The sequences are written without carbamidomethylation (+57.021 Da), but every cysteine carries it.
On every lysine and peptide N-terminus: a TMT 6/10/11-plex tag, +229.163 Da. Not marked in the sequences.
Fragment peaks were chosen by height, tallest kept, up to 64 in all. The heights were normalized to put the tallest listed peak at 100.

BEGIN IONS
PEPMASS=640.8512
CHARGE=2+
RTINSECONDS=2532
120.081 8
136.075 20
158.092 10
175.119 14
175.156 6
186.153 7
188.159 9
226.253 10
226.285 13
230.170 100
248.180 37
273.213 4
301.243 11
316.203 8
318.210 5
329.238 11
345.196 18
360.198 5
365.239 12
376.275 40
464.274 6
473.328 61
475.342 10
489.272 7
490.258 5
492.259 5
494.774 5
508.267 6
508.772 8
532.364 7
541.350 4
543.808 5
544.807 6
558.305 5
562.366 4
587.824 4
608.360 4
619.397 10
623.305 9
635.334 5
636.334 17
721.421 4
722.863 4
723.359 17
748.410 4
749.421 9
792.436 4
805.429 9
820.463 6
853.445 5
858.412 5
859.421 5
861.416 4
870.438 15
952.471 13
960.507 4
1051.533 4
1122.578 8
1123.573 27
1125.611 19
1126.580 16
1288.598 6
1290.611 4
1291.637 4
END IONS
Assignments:
175.119	y1 +R
360.198	y4 +GAG
792.436	y8
952.471	y9 +C
329.238	b1 +V
489.272	b2 +C
636.334	b3 +F
749.421	b4 +L
820.463	b5 +A
158.092	y1-17
960.507	b7-18
301.243	a1
120.081	F immonium
230.170	cleaved tag
Peptide call: VCFLATGAGR
Probability: 99%
Mods: only the fixed ones
Chemical formula: C53[13C]4H94N15[15N]O15S
Error: -2.4 ppm
Explained intensity: 30%
Bonds covered: 7 of 9
Taxon: Homo sapiens
Precursor neutral mass: 1279.688 Da
Stretches of unproven order: G7-G9

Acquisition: Source organism: Homo sapiens. Sample details: strain: SaOS-2; material: osteosarcoma cells; tmt mix: MST4 overexpression and empty vector control, three replicates each. The proteins underwent trypsin digestion. Instrument: Orbitrap Fusion (fragmentation by HCD).